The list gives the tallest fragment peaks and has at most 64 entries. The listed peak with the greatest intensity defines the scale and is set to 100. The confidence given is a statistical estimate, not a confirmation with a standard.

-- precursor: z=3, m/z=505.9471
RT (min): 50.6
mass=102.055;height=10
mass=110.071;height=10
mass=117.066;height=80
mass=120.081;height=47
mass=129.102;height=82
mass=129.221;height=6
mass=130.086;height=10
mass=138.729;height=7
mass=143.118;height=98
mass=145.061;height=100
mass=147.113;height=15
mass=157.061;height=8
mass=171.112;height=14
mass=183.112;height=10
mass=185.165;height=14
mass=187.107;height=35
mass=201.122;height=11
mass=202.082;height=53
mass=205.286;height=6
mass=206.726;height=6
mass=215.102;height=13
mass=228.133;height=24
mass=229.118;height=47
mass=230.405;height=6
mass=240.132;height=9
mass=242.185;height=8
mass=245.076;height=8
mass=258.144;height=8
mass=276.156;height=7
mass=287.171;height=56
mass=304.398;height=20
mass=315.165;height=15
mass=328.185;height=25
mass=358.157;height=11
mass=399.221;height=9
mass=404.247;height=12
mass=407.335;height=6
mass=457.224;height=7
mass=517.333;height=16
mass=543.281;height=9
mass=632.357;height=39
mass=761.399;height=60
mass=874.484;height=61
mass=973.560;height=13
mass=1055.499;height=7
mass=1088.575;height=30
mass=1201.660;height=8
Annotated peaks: y1+ +K 147.113, y2+ +E 276.156, y3+ +K 404.247, y4+ +L 517.333, y5+ +D 632.357, y6+ +E 761.399, y7+ +L 874.484, y8+ +V 973.560, y9+ +D 1088.575, y10+ +L 1201.660, b2+ +SG 145.061, b3+ +G 202.082, b4+ +I 315.165, b6+ +LD 543.281, y1-H2O+ 129.102, y1-NH3+ 130.086, y2-H2O+ 258.144, a2+ 117.066, a4+ 287.171, internal-GI-CO 143.118, internal-GI 171.112, internal-DV-CO 187.107, internal-LD-CO 201.122, internal-DV 215.102, internal-GGI 228.133, internal-LD 229.118, internal-LK 242.185, internal-ED 245.076, internal-LDV 328.185, internal-LED 358.157, internal-GILD 399.221, E immonium 102.055
Candidate sequences:
  SGGILDVLEDLKEK [very high, 99%]
PTMs: none
Calculated mass: 1514.8192 Da
Matched intensity: 85%
Cleavage: one end was not made by the enzyme

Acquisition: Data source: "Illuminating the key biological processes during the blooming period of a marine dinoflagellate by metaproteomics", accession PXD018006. Source species: Prorocentrum donghaiense. Recorded for this sample: material: cells (field phytoplankton); setting: coastal sea, dinoflagellate bloom area; extract: tryptic peptides, high-pH reversed-phase fraction. The proteins had been digested by trypsin. The instrument in this experiment was Q Exactive HF; ions were fragmented by HCD.